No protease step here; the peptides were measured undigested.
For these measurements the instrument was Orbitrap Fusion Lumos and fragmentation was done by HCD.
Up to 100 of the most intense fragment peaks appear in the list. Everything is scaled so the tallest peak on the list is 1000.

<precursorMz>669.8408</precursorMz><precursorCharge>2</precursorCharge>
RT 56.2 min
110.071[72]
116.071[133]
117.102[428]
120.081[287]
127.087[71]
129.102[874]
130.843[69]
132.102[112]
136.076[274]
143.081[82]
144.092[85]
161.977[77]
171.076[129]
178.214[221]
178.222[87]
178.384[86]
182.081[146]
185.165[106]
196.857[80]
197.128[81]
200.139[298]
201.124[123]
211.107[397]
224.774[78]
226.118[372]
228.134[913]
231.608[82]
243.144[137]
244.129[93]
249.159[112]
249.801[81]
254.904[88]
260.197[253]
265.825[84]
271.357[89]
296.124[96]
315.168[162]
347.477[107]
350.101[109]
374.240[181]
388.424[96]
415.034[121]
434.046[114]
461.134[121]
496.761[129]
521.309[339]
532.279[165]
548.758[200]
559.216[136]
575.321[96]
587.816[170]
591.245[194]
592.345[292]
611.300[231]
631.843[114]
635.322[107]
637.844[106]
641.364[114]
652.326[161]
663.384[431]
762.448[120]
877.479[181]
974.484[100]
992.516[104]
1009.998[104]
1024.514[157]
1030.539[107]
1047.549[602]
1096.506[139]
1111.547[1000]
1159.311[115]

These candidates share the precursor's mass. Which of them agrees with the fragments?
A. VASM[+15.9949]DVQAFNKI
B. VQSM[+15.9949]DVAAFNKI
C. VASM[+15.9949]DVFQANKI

Candidate B.

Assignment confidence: secure, 99%
Annotation:
120.081 → F immonium
132.102 → y(1)
143.081 → internal AA
200.139 → a(2)
211.107 → b(2)-NH3
228.134 → b(2)
243.144 → internal NK
260.197 → y(2)
315.168 → b(3)
350.101 → internal SM[+15.9949]D
374.240 → y(3)
521.309 → y(4)
559.216 → b(5)-H2O
575.321 → y(5)-NH3
592.345 → y(5)
611.300 → y(11)-H2O 2+
637.844 → prec-CH4SO 2+
663.384 → y(6)
762.448 → y(7)
877.479 → y(8)
1024.514 → y(9)
1047.549 → y(10)-CH4SO
1111.547 → y(10)